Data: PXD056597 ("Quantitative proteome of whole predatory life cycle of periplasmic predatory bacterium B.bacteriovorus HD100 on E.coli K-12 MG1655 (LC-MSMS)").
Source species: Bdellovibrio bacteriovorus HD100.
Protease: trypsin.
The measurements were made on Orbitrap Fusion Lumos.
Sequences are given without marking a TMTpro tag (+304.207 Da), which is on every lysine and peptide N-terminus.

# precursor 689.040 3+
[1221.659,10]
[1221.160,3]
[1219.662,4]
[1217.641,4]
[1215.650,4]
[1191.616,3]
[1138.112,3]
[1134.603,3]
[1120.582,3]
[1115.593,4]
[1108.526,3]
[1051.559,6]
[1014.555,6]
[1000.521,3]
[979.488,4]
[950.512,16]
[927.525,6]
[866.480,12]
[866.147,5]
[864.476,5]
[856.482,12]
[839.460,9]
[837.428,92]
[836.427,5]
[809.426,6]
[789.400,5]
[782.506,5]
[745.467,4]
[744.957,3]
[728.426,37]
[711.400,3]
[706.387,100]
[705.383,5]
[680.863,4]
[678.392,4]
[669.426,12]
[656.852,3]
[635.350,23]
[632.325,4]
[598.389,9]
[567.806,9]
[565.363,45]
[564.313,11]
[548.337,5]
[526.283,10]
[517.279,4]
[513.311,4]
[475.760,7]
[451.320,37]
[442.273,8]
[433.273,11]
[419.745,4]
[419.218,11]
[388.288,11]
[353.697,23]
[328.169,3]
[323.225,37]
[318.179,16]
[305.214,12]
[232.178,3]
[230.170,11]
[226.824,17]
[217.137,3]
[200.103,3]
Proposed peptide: QMAAMITSAQYNK
Reliability: 99%
Modifications: only the fixed ones
Chemical formula: C77[13C]14H151N19[15N]4O26S2
Intensity explained: 59%
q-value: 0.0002
Organism: Bdellovibrio bacteriovorus
Neutral mass: 2064.098 Da
Residues the ladder does not order: none
Peak labels: 706.387 is b4 | 837.428 is b5 | 565.363 is y2 | 728.426 is y3 | 451.320 is y1 | 635.350 is b3 | 950.512 is b6 | 305.214 is cleaved tag | 856.482 is y4 | 564.313 is b2 | 433.273 is b1 | 839.460 is y4-NH3 | 1051.559 is b7 | 1014.555 is y6 | 927.525 is y5 | 548.337 is y2-NH3 | 1115.593 is y7 | 678.392 is a4 | 711.400 is y3-NH3 | 200.103 is int. AQ | 1191.616 is b9-H2O | 1120.582 is b8-H2O